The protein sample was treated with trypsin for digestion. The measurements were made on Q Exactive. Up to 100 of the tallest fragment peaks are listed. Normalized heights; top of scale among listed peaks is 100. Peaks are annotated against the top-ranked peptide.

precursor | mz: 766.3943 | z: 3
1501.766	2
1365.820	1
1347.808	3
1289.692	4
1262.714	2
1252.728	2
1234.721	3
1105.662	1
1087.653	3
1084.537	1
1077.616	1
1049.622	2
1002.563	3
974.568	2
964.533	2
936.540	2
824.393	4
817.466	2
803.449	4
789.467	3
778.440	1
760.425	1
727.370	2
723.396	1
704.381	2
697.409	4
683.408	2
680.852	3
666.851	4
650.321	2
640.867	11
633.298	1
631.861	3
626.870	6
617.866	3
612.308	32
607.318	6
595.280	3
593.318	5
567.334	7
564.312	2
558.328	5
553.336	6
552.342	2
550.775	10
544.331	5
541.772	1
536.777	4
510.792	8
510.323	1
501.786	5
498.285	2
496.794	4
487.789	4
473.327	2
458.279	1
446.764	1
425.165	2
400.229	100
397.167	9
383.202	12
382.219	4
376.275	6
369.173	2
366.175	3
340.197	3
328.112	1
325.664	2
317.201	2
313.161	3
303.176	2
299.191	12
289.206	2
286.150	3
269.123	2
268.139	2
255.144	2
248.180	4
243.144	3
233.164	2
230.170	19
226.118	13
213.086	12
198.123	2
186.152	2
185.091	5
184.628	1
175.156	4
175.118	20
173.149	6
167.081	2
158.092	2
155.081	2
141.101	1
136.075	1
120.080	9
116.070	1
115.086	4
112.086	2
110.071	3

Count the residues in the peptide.
18 residues in total.

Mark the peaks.
175.118 is y1 | 303.176 is y2 | 400.229 is y3 | 612.308 is y5 | 824.393 is y7 | 1084.537 is y9 | 397.167 is b1 | 650.321 is b3 | 325.664 is b3^2+ | 550.775 is b8^2+ | 607.318 is b9^2+ | 680.852 is b10^2+ | 158.092 is y1-NH3 | 286.150 is y2-NH3 | 382.219 is y3-H2O | 383.202 is y3-NH3 | 595.280 is y5-NH3 | 552.342 is b3-H3PO4 | 633.298 is b3-NH3 | 1002.563 is b8-H3PO4 | 501.786 is b8-H3PO4^2+ | 541.772 is b8-H2O^2+ | 558.328 is b9-H3PO4^2+ | 1262.714 is b10-H3PO4 | 631.861 is b10-H3PO4^2+ | 369.173 is a1 | 155.081 is int(GP) | 185.091 is int(PD-CO) | 198.123 is int(PQ-CO) | 213.086 is int(PD) | 226.118 is int(PQ) | 328.112 is int(DPD) | 425.165 is int(PDPD) | 564.312 is int(PAGPQL) | 112.086 is immonium R-NH3 | 120.080 is immonium F | 230.170 is tag ion

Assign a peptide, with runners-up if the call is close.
{"(tmt)-S(ph)PRPAGPQLFLPDPDPQR": "99%"}

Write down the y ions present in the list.
y1, y2, y3, y5, y7 and y9.

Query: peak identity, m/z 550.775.
The identity of the m/z 550.775 peak is b8^2+: the first 8 residues (SPRPAGPQ), charge 2+.

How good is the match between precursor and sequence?
That is an error of +1.8 ppm, since the calculated m/z is 766.3929.

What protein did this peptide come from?
Protein PAXX (PAXX, Q9BUH6), residues 152 to 169.